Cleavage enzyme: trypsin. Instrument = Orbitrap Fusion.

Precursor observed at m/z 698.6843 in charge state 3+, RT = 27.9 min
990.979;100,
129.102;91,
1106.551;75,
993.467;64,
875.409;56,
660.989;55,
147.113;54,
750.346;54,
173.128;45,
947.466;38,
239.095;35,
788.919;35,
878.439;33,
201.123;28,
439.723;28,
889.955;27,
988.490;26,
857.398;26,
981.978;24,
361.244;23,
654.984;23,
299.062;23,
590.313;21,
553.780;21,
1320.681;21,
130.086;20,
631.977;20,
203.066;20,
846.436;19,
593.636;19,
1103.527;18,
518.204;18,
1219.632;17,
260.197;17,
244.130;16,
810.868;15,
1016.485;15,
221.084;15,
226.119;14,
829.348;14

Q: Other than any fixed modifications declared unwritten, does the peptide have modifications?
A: Yes, namely carbamidomethylation on C13.

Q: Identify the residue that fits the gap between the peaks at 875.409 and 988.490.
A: Observed 113.081, residue mass 113.084, matched to leucine or isoleucine (L/I).

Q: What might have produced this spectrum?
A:
- ISDSDKQTILDKC[+57.0215]NDTIK	0.99

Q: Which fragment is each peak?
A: 129.102 -> y1-H2O | 130.086 -> y1-NH3 | 147.113 -> y1 | 173.128 -> a2 | 201.123 -> b2 | 203.066 -> internal SD | 244.130 -> internal DK | 260.197 -> y2 | 361.244 -> y3 | 439.723 -> y7++ | 518.204 -> b5 | 553.780 -> y9++ | 590.313 -> y5 | 593.636 -> y15+++ | 631.977 -> y16+++ | 660.989 -> y17+++ | 750.346 -> y6 | 788.919 -> y13++ | 846.436 -> y14++ | 857.398 -> b8-H2O | 875.409 -> b8 | 878.439 -> y7 | 889.955 -> y15++ | 947.466 -> y16++ | 981.978 -> y17-H2O++ | 988.490 -> b9 | 990.979 -> y17++ | 993.467 -> y8 | 1106.551 -> y9 | 1219.632 -> y10 | 1320.681 -> y11